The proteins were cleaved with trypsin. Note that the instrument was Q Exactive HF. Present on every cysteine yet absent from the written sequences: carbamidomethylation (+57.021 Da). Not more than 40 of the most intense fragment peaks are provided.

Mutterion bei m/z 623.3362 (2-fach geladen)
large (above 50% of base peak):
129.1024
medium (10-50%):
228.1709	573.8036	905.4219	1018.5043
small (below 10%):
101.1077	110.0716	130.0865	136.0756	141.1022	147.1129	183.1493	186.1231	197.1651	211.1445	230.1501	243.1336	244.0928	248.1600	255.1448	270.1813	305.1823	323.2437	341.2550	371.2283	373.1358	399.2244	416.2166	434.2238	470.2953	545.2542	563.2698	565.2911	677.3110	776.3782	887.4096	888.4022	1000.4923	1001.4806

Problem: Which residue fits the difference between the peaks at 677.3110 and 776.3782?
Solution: The match is valine (V): gap 99.0672, residue mass 99.0684.

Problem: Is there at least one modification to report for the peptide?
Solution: No, none.

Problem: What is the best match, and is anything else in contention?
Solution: VKLEVNEEGTK (99%)

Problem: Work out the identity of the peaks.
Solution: 147.1129 y1 +K; 248.1600 y2 +T; 305.1823 y3 +G; 434.2238 y4 +E; 563.2698 y5 +E; 677.3110 y6 +N; 776.3782 y7 +V; 905.4219 y8 +E; 1018.5043 y9 +L; 573.8036 y10²⁺ +K; 228.1709 b2 +VK; 341.2550 b3 +L; 470.2953 b4 +E; 129.1024 y1-H2O; 130.0865 y1-NH3; 230.1501 y2-H2O; 416.2166 y4-H2O; 545.2542 y5-H2O; 887.4096 y8-H2O; 888.4022 y8-NH3; 1000.4923 y9-H2O; 1001.4806 y9-NH3; 565.2911 y10-NH3²⁺; 211.1445 b2-NH3; 323.2437 b3-H2O; 243.1336 int LE; 244.0928 int NE; 371.2283 int KLE; 373.1358 int NEE; 101.1077 immonium K